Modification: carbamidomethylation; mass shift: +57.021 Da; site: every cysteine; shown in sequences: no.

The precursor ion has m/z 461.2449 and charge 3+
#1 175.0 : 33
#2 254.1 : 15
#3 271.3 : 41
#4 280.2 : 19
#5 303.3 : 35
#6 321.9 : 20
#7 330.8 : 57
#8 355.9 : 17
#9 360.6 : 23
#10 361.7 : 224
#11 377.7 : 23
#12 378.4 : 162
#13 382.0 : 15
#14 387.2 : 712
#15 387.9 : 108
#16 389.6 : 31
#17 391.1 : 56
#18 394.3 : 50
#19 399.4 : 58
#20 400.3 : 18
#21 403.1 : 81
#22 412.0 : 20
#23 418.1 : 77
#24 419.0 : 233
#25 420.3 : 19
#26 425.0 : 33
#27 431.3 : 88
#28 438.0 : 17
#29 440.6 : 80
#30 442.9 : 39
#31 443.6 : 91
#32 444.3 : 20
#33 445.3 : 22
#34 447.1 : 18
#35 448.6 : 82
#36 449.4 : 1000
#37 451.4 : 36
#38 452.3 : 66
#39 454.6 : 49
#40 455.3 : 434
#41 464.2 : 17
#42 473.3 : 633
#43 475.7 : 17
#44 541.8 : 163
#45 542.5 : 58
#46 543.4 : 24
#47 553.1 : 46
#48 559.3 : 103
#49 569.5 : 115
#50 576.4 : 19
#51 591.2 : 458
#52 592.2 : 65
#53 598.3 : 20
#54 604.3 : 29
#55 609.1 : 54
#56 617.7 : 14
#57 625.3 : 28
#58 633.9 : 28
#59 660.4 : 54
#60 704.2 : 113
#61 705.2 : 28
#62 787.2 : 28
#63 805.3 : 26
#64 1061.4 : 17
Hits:
1. EGIHGDLTQQKR: almost certain, 99%
Precursor mass error: +1.4 ppm
Cleavage: one end was not made by the enzyme
Order not fixed by the main ion series: E1-G2, G5-D6
Matched peaks:
175.0 y1
303.3 y2
431.3 y3
559.3 y4
660.4 y5
330.8 y5 2+
387.2 y6 2+
473.3 y8 2+
541.8 y9 2+
598.3 y10 2+
609.1 b6
604.3 b11 2+
378.4 y6-H2O 2+
419.0 b4-H2O
591.2 b6-H2O
361.7 b7 2+ or y9 3+
403.1 b8-H2O 2+ or b11 3+
455.3 precursor-H2O 3+
592.2 b6-H2O M+1

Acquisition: Sample source (organism): Trichococcus patagoniensis. Sample conditions: strain: DSM 18806T; material: cells; treatment: growth at 0 °C; extract: French press lysate, in-gel tryptic digest; fraction: gel slice b. Proteolytic enzyme: trypsin. The mass spectrometer used was LTQ Orbitrap, with CID as the fragmentation method. MS2 resolution: low (0.5 m/z tolerance).